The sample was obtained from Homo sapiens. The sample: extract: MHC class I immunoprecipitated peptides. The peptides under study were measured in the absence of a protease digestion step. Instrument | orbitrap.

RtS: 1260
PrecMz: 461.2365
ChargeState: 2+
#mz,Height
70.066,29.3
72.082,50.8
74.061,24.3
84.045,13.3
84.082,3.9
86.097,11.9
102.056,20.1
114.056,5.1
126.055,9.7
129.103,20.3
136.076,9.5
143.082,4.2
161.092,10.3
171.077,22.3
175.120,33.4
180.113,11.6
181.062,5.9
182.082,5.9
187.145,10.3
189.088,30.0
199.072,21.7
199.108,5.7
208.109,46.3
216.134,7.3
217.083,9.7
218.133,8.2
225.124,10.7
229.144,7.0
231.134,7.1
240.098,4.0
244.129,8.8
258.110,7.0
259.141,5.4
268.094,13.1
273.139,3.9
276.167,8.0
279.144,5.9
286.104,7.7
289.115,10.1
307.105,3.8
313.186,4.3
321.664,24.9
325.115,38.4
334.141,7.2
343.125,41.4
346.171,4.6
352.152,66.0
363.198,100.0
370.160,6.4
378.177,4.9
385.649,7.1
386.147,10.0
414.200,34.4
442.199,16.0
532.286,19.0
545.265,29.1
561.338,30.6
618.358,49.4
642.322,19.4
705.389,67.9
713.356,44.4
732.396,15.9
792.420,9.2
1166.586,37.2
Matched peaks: y3 at 363.198, y7 at 705.389, imm. V at 72.082, y6 at 618.358, b4-H2O at 343.125, y1 at 175.120, y5 at 561.338, a2 at 189.088, imm. T at 74.061, b2-H2O at 199.072, a1 at 102.056, b5-H2O at 442.199, imm. E-H2O at 84.045, b2 at 217.083, y8 at 792.420, int(SGV) at 244.129, y2 at 276.167, b3-H2O at 286.104, y2-NH3 at 259.141, y3-NH3 at 346.171
Possible peptides:
- ESSGVVSTR	secure, 99%
Modifications: none | Molecular formula: C36H64N12O16 | Monoisotopic mass: 920.4563 Da | Mass error: +2.3 ppm | Cleavages seen: 7 of 8 | From protein: Cadherin EGF LAG seven-pass G-type receptor 1 (CELSR1, Q9NYQ6) | Measured neutral mass: 920.458 Da | Stretches of unproven order: none